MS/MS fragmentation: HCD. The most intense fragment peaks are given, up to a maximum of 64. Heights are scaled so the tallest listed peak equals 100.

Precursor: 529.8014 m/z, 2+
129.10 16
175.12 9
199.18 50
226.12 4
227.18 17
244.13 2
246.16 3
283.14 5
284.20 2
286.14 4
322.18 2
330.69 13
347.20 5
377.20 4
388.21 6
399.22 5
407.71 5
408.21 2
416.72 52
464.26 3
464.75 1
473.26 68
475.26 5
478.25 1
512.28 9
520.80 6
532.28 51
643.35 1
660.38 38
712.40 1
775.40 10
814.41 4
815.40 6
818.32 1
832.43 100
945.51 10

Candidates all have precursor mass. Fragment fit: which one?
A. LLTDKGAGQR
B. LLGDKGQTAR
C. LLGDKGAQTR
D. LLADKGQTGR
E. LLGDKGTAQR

Answer: B
Matched ions (b and y): 6 for A, 17 for B, 14 for C, 6 for D and 14 for E.

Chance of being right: 0.99
Marked peaks: 832.43 y8 | 473.26 y9^2+ | 416.72 y8^2+ | 532.28 y5 | 199.18 a2 | 660.38 y6 | 227.18 b2 | 330.69 y6^2+ | 945.51 y9 | 775.40 y7 | 175.12 y1 | 388.21 y7^2+ | 815.40 y8-17 | 520.80 precursor-18^2+ | 347.20 y3 | 407.71 y8-18^2+ | 399.22 b4 | 475.26 y4 | 814.41 y8-18 | 286.14 LGD internal | 464.26 y9-18^2+ | 246.16 y2 | 322.18 y6-17^2+ | 244.13 DK internal | 284.20 b3 | 408.21 y8-17^2+ | 712.40 b7 | 643.35 y6-17 | 464.75 y9-17^2+